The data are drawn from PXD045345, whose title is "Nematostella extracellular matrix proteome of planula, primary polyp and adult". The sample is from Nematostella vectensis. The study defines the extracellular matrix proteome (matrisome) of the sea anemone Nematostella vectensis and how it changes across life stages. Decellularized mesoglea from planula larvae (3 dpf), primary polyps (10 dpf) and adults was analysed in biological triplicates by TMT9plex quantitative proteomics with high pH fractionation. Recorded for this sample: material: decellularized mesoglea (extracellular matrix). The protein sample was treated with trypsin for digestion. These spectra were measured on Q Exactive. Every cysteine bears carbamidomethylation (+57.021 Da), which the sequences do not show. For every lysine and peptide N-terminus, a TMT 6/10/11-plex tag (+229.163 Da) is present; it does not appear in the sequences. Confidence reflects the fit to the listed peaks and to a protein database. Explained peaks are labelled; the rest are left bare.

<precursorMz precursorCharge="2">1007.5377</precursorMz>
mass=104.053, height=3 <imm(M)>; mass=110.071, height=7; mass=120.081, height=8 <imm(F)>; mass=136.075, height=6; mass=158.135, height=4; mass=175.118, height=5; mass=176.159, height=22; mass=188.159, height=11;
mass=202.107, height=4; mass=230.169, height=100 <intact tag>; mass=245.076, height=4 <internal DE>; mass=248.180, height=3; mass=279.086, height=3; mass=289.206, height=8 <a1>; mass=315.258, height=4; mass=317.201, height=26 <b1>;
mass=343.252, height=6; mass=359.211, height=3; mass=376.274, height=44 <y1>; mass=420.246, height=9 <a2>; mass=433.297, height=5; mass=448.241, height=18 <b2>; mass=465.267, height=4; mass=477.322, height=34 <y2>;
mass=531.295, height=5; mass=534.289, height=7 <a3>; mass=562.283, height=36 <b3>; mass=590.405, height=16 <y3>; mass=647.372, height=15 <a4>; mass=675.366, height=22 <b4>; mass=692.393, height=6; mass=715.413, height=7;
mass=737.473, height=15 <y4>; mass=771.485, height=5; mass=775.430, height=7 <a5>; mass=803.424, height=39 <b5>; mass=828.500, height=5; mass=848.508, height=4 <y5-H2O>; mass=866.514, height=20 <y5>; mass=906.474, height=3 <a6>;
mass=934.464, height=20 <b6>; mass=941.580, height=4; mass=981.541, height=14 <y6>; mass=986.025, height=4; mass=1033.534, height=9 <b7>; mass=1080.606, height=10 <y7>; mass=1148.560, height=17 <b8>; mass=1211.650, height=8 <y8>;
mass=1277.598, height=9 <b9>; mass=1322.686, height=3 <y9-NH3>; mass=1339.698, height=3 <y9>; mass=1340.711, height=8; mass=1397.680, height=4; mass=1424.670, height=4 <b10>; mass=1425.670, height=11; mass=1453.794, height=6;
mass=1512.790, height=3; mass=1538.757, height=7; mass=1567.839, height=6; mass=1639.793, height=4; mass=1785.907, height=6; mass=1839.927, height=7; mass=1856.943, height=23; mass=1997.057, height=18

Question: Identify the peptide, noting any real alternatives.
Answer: SMNLQMVDEFLTK
How sure: confident, 99%
Other candidates: n/a

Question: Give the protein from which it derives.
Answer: Dynein axonemal heavy chain 7 (NEMVEDRAFT_v1g161999, A7RRR2), residues 1498 to 1510.